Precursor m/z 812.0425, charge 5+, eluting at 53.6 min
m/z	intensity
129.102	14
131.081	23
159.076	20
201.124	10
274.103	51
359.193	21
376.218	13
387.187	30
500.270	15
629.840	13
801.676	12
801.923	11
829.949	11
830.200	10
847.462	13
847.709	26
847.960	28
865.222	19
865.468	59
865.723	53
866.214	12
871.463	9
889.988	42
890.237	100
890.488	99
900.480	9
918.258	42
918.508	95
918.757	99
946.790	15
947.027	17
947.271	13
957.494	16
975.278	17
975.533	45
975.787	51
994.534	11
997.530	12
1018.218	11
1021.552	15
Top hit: SADIIVAAIGRPAFVTADFVKDGAVVVDVGINRVEDASAK
Confidence in the match: 60%
Competing matches: something unlisted [40%]
Fragment matches:
129.102	y1-18
131.081	a2
159.076	b2
201.124	y2-17
274.103	b3
359.193	y4-17
376.218	y4
387.187	b4
500.270	b5
629.840	y12^2
957.494	y19^2
1021.552	y20^2

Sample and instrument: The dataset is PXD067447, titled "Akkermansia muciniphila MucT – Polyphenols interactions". Taxonomy: Akkermansia muciniphila ATCC BAA-835. The sample: strain: MucT (ATCC BAA-835); material: cells; medium: basal medium; treatment: vehicle control; time: 12 h. Protease for the digest: trypsin. Spectra were acquired by HCD fragmentation; the instrument was Orbitrap Exploris 480.